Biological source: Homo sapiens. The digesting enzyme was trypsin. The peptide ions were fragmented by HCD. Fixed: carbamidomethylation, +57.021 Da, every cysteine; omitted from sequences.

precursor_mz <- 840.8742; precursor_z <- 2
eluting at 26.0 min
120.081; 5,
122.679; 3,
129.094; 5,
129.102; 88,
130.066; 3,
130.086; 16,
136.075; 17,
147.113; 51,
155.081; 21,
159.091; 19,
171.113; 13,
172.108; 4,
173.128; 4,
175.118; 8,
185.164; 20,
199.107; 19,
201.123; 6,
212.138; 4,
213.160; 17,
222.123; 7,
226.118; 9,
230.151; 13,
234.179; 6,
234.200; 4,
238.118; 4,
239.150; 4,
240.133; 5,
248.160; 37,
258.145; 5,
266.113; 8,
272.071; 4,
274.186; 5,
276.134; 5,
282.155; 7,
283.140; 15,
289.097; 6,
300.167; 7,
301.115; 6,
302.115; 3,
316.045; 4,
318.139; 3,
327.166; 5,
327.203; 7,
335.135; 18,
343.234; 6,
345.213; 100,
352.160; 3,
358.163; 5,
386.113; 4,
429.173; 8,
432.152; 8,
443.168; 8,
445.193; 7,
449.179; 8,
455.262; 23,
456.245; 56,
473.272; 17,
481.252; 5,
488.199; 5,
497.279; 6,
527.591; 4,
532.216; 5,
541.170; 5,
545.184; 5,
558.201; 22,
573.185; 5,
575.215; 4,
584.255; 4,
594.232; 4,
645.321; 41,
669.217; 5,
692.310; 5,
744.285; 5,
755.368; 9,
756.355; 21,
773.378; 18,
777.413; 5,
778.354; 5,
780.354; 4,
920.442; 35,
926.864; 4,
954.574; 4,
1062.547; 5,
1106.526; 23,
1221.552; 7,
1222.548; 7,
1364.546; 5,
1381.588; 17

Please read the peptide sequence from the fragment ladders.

Since the precursor at m/z 840.8742 has charge 2+, its neutral mass is 1679.734 Da.

y series from the C-terminal end, starting value H2O + H+ (19.018):
y1 147.113: +128.095 = K
y2 248.160: +101.047 = T
y3 345.213: +97.053 = P
y4 473.272: +128.059 = Q
y6 645.321: +172.049 = a gap that could be D + G
y7 773.378: +128.057 = Q
y8 920.442: +147.064 = F
y9 1106.526: +186.084 = W
y10 1221.552: +115.026 = D
y11 1381.588: +160.036 = C(+57.02)
Remainder from the last y ion to MH+: 299.15 = a gap that could be L/I + W

b series | from N-terminus | start H+ (1.007):
b1 172.108: +171.101 = K with the terminal +43.01
b2 300.167: +128.059 = Q

Putting the steps together: [+43.0058]-KQCDWFQ[172.049]QPTK. This is not a full sequence.

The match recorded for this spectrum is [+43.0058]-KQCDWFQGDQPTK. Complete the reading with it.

172.049 Da is GD, whose residues add up to 172.048.
The whole peptide comes to 1679.736 Da, against 1679.734 measured.

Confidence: secure
Peak annotations:
120.081 → F immonium
129.102 → y1-H2O
130.086 → y1-NH3
147.113 → y1
159.091 → W immonium
171.113 → internal PT-CO
172.108 → b1
199.107 → internal PT
226.118 → internal QP
230.151 → y2-H2O
248.160 → y2
276.134 → internal FQ
282.155 → b2-H2O
283.140 → b2-NH3
289.097 → internal QC
300.167 → b2
301.115 → internal QGD
302.115 → internal DW
327.166 → internal QPT
327.203 → y3-H2O
345.213 → y3
429.173 → internal QGDQ
443.168 → b3-NH3
449.179 → internal DWF
455.262 → y4-H2O
456.245 → y4-NH3
473.272 → y4
558.201 → b4-NH3
645.321 → y6
755.368 → y7-H2O
756.355 → y7-NH3
773.378 → y7
920.442 → y8
1106.526 → y9
1221.552 → y10
1222.548 → y10 iso1
1364.546 → y11-NH3
1381.588 → y11